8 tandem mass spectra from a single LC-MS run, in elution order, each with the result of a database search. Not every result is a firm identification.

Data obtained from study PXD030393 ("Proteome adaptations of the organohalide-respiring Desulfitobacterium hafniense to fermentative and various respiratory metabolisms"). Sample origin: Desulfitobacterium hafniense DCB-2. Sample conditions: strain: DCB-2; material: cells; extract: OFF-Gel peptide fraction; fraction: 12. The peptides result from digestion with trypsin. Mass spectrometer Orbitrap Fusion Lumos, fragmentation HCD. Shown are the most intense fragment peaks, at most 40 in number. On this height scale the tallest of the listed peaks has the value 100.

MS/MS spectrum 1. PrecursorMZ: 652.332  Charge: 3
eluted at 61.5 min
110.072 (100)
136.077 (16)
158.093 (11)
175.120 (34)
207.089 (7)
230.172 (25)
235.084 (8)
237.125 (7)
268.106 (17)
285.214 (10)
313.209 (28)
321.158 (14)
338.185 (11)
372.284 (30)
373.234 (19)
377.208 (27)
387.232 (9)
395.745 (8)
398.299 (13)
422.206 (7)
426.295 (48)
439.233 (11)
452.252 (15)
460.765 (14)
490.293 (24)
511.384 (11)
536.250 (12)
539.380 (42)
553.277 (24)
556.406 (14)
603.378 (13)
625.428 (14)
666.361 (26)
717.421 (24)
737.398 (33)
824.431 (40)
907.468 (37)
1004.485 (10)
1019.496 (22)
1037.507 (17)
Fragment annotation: 175.120 y1+ +R, 338.185 y2+ +Y, 439.233 y3+ +T, 553.277 y4+ +N, 666.361 y5+ +I, 737.398 y6+ +A, 824.431 y7+ +S, 377.208 b1+ +(tmt)-M(ox), 490.293 b2+ +I, 603.378 b3+ +I, 717.421 b4+ +N, 158.093 y1-NH3+, 321.158 y2-NH3+, 422.206 y3-NH3+, 536.250 y4-NH3+, 426.295 b2-CH4SO+, 539.380 b3-CH4SO+, 110.072 immonium H, 136.077 immonium Y, 230.172 intact tag
ID: (tmt)-M(ox)IINHNM(diox)SAINTYR - probable, 90%
Theoretical neutral mass: 1953.9604 Da; Organism: Desulfitobacterium hafniense; Observed mass: 1953.974 Da

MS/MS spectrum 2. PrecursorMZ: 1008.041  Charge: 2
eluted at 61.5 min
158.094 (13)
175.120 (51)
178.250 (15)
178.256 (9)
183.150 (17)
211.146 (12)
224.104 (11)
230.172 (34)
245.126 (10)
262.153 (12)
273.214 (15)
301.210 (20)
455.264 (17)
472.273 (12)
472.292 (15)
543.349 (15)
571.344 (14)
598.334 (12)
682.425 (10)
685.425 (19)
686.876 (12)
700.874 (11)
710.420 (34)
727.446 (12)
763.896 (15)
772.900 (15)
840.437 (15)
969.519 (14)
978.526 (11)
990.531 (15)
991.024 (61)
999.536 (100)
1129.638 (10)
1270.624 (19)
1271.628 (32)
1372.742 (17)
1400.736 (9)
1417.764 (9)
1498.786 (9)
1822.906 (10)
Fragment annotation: 175.120 y1+ +R, 262.153 y2+ +S, 472.292 y4+ +PL, 301.210 b1+ +(tmt)-A, 472.273 b4+ +GGG, 571.344 b5+ +V, 727.446 b6+ +R, 158.094 y1-NH3+, 245.126 y2-NH3+, 455.264 y4-NH3+, 710.420 b6-NH3+, 273.214 a1+, 543.349 a5+, 999.536 precursor-NH3++, 183.150 int(PL-CO), 211.146 int(PL), 230.172 intact tag
ID: (tmt)-AGGGVRP(ox)GFEGGQQPLSR - uncertain, 40%; or something unlisted - uncertain, 60%
Observed mass: 2014.067 Da

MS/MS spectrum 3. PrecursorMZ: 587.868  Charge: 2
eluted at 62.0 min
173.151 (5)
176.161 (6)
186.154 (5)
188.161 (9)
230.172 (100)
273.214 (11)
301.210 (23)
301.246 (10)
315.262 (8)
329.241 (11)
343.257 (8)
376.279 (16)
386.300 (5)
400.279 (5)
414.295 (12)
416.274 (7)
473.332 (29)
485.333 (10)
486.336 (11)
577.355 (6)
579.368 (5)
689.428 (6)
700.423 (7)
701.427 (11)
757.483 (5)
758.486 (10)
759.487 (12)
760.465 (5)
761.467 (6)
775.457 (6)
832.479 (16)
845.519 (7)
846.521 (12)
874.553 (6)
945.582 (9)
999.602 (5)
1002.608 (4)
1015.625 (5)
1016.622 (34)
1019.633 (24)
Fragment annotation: 376.279 y1+ +K(tmt), 577.355 y4+ +GSG, 775.457 y6+ +PT, 832.479 y7+ +G, 343.257 b1+ +(tmt)-L, 400.279 b2+ +G, 416.274 y2-NH3+, 315.262 a1+, 230.172 intact tag
ID: (tmt)-LGPTGSGK(tmt) - uncertain, 60%; or something unlisted - uncertain, 40%
Observed mass: 1173.721 Da

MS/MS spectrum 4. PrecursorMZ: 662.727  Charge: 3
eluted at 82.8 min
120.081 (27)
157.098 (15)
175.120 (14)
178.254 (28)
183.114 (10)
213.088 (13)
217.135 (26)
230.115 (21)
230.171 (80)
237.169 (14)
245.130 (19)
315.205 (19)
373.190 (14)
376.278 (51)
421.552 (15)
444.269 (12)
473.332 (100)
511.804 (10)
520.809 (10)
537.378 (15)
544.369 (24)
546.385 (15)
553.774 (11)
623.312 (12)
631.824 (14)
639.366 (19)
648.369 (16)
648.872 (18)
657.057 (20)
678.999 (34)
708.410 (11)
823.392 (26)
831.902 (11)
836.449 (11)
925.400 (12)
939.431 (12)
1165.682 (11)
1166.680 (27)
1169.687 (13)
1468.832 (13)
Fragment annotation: 376.278 y1+ +K(tmt), 473.332 y2+ +P, 237.169 y2++, 544.369 y3+ +A, 444.269 b2+ +(tmt)-VD, 648.369 b10++, 639.366 b10-H2O++, 657.057 precursor-NH3+++, 120.081 immonium F, 230.171 intact tag, 648.872 b10++ isotope
ID: (tmt)-VDRP(ox)VQGALNFAPK(tmt) - outside chance, 30%; or something unlisted - favoured, 70%
Observed mass: 1985.159 Da

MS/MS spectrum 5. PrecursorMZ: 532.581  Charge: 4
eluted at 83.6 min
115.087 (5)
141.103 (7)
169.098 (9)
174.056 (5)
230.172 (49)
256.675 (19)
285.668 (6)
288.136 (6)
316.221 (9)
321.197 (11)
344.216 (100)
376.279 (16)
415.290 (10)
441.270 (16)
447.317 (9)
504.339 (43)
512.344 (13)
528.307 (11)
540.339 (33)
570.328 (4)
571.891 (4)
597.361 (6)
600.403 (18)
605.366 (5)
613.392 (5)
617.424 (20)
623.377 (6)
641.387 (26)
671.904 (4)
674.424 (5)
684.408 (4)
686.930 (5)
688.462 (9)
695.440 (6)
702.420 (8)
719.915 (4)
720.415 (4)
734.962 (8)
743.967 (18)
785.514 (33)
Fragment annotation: 376.279 y1+ +K(tmt), 447.317 y2+ +A, 504.339 y3+ +G, 617.424 y4+ +L, 688.462 y5+ +A, 785.514 y6+ +P, 571.891 y7++ +K(tmt), 600.403 y8++ +G, 695.440 y9++ +W(kyn), 743.967 y10++ +P, 344.216 b1+ +(tmt)-N, 441.270 b2+ +P, 540.339 b3+ +V, 641.387 b4+ +T, 671.904 b8++, 686.930 y9-NH3++, 623.377 b4-H2O+, 316.221 a1+, 512.344 a3+, 613.392 a4+, 141.103 int(PA-CO), 169.098 int(PA), 288.136 int(PW(kyn)), 415.290 int(GK(tmt)), 605.366 int(W(kyn)GK(tmt)), 702.420 int(PW(kyn)GK(tmt)), 230.172 intact tag
ID: (tmt)-NPVTPW(kyn)GK(tmt)PALGAK(tmt) - probable, 90%
Theoretical neutral mass: 2126.2820 Da; Organism: Desulfitobacterium hafniense; Observed mass: 2126.295 Da

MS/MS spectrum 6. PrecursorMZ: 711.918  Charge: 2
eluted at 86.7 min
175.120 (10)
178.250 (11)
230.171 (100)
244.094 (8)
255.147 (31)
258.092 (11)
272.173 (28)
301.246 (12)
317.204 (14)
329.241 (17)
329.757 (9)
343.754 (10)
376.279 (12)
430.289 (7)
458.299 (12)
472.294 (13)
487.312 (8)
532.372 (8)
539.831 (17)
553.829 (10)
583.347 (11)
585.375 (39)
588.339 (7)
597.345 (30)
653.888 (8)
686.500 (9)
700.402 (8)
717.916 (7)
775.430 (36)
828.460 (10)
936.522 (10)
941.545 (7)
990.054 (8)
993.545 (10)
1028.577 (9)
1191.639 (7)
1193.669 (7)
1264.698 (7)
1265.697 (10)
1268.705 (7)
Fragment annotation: 376.279 y1+ +K(tmt), 532.372 y3+ +GV, 936.522 y6+ +PC(cam)F, 993.545 y7+ +G, 317.204 b1+ +(tmt)-S, 430.289 b2+ +L, 487.312 b3+ +G, 230.171 intact tag
ID: (tmt)-SLGPC(cam)FGVK(tmt) - favoured, 75%; or something unlisted - outside chance, 25%
Observed mass: 1421.821 Da

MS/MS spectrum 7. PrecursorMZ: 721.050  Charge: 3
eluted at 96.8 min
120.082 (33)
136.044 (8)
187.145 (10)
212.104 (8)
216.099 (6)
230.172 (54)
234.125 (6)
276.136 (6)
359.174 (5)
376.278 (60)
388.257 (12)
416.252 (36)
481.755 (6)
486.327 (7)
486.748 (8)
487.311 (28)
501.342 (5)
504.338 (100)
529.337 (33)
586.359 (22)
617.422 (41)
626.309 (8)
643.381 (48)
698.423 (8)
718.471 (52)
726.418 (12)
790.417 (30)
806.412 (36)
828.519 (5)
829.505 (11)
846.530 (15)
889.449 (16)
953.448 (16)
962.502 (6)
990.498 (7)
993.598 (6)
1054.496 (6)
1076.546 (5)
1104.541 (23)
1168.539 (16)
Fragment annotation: 376.278 y1+ +K(tmt), 504.338 y2+ +Q, 617.422 y3+ +I, 718.471 y4+ +T, 846.530 y5+ +Q, 993.598 y6+ +F, 416.252 b1+ +(tmt)-W, 529.337 b2+ +L, 586.359 b3+ +G, 643.381 b4+ +G, 806.412 b5+ +M(diox), 953.448 b6+ +M(ox), 1054.496 b7+ +T, 1168.539 b8+ +N, 486.327 y2-H2O+, 487.311 y2-NH3+, 828.519 y5-H2O+, 829.505 y5-NH3+, 889.449 b6-CH4SO+, 990.498 b7-CH4SO+, 1104.541 b8-CH4SO+, 388.257 a1+, 501.342 a2+, 216.099 int(TN), 276.136 int(FQ), 120.082 immonium F, 230.172 intact tag
ID: (tmt)-WLGGM(diox)M(ox)TNFQTIQK(tmt) - probable, 90%
Theoretical neutral mass: 2160.1113 Da; Organism: Desulfitobacterium hafniense; Observed mass: 2160.128 Da

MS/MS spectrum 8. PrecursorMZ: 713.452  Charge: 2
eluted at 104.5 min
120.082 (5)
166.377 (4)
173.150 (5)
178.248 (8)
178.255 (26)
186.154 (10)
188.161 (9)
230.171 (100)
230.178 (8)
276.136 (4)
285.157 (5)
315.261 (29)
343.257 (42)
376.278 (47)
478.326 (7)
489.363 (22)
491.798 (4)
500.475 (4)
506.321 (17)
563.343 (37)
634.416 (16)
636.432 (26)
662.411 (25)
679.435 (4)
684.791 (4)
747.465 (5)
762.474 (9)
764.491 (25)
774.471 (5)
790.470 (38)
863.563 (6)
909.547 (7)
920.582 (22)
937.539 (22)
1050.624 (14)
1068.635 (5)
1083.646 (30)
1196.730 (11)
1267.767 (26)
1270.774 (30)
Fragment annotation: 376.278 y1+ +K(tmt), 489.363 y2+ +L, 636.432 y3+ +F, 764.491 y4+ +Q, 863.563 y5+ +V, 920.582 y6+ +G, 1083.646 y7+ +Y, 343.257 b1+ +(tmt)-L, 506.321 b2+ +Y, 563.343 b3+ +G, 662.411 b4+ +V, 790.470 b5+ +Q, 937.539 b6+ +F, 1050.624 b7+ +L, 747.465 y4-NH3+, 315.261 a1+, 478.326 a2+, 634.416 a4+, 762.474 a5+, 909.547 a6+, 276.136 int(QF), 285.157 int(GVQ), 120.082 immonium F, 230.171 intact tag
ID: (tmt)-LYGVQFLK(tmt) - secure, 99%
Theoretical neutral mass: 1424.8797 Da; Organism: Desulfitobacterium hafniense; Observed mass: 1424.889 Da; Termini: one end was not made by the enzyme